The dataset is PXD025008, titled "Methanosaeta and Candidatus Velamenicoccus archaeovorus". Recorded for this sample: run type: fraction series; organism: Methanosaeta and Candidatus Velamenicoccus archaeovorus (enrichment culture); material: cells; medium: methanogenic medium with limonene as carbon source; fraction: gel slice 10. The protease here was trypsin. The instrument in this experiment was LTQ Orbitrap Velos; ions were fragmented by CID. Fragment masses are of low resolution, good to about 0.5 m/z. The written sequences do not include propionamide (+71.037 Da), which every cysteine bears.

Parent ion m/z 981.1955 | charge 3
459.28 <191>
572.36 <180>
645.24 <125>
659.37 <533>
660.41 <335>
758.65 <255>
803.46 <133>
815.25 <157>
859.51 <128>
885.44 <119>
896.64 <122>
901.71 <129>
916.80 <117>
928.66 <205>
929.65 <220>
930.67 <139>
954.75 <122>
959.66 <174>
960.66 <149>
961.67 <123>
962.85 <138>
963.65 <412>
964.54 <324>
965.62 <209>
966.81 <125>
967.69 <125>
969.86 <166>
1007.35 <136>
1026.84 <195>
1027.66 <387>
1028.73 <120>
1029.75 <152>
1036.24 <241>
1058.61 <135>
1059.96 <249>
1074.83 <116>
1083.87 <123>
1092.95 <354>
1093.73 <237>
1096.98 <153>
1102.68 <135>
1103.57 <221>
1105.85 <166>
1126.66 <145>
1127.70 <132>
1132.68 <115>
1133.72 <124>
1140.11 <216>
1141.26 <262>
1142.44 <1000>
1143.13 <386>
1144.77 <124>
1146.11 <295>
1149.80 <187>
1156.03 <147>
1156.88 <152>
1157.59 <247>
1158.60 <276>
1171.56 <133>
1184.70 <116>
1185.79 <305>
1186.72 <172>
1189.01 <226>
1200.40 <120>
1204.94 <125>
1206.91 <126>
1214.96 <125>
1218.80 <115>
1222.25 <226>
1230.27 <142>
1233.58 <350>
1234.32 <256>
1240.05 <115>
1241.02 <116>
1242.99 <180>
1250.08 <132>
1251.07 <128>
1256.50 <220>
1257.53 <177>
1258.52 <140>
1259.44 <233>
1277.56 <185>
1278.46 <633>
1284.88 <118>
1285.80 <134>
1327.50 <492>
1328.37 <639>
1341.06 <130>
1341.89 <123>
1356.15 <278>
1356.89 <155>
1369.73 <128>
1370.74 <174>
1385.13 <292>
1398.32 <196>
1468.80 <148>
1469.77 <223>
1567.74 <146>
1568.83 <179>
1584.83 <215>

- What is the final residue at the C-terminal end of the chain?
  Arginine, R.

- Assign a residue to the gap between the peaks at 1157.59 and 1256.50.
  That is a gap of 98.91, so it matches valine (V) (residue mass 99.07).

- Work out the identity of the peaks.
  - y5, 459.28
- y6, 572.36
- y7, 659.37
- y8, 758.65
- y10, 928.66
- y11, 1029.75
- b11, 1058.61
- b22(2+), 1092.95
- b23(2+), 1142.44
- b12, 1157.59
- y12, 1158.60
- b24(2+), 1185.79
- b13, 1256.50
- b13 iso1, 1257.53
- b27(2+), 1327.50
- b14, 1369.73
- b15, 1468.80
- b16, 1567.74

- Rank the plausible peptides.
  1. AALGISEETDAVVLVVSEETGLVSLAVGGR - 0.99

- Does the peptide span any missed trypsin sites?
  None.

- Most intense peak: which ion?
  m/z 1142.44 corresponds to b23(2+), i.e. the first 23 residues (AALGISEETDAVVLVVSEETGLV), charge 2+.

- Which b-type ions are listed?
  b11, b12, b13, b14, b15, b16, b22, b23, b24 and b27.